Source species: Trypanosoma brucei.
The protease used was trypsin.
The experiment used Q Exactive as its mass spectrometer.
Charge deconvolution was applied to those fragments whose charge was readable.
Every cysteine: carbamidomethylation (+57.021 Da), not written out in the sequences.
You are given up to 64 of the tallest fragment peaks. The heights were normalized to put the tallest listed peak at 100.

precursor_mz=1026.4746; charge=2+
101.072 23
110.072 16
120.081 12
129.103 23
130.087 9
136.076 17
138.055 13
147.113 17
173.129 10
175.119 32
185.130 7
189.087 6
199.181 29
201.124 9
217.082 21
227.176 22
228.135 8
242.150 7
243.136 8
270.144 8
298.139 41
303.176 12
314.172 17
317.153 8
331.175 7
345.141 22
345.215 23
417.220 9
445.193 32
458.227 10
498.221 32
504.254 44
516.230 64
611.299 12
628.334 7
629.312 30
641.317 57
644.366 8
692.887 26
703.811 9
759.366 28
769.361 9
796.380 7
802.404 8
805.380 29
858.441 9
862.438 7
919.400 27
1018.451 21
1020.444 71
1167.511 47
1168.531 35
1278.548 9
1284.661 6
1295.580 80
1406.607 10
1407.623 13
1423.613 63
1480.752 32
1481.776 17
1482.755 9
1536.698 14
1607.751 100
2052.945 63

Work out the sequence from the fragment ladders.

The neutral mass of the precursor (m/z 1026.4746, 2+) is 2050.935 Da.

From the C-terminus, the y series, with water plus one proton (19.018) as its origin:
y1 175.119: +156.101 = R
y2 303.176: +128.057 = Q
y3 417.220: +114.044 = N
y4 504.254: +87.034 = S
y5 641.317: +137.063 = H
y7 919.400: +278.083 = a mass that would fit D + Y, or M + M(+15.99)
y8 1020.444: +101.044 = T
y9 1167.511: +147.067 = F
y10 1295.580: +128.069 = Q
y? 1607.751: +312.171 = an unassigned stretch
Remainder from the last y ion to MH+: 444.19 = an unassigned stretch

b fragments, read from the N-terminus, starting with one proton (1.007):
b? 445.193: +444.186 = an unassigned stretch
b? 516.230: +71.037 = A
b? 629.312: +113.082 = L/I

Between the cleavages of b 629.312 and y 1295.580, by the precursor mass: 128.06 = Q

What the steps support is <444.186>ALQQFT<278.083>HSNQR; they leave the rest open. Each L may be isoleucine.

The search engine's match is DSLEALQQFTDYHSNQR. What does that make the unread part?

444.186 = DSLE (calculated 444.186)
278.083 = DY (calculated 278.090)
Peptide mass: 2050.934 Da (calculated).

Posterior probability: 99%
Peak labels:
- 101.072: Imm-Q
- 110.072: Imm-H
- 120.081: Imm-F
- 136.076: Imm-Y
- 173.129: SL-CO internal
- 175.119: y1
- 185.130: AL internal
- 189.087: TD-CO internal
- 201.124: SL internal
- 217.082: TD internal
- 242.150: LQ internal
- 243.136: LE internal
- 298.139: b3-H2O
- 303.176: y2
- 314.172: LEA internal
- 417.220: y3
- 445.193: b4
- 498.221: b5-H2O
- 504.254: y4
- 516.230: b5
- 611.299: b6-H2O
- 629.312: b6
- 641.317: y5
- 703.811: y11-NH3²⁺
- 919.400: y7
- 1020.444: y8
- 1167.511: y9
- 1278.548: y10-NH3
- 1295.580: y10
- 1406.607: y11-NH3
- 1423.613: y11
- 1536.698: y12
- 1607.751: y13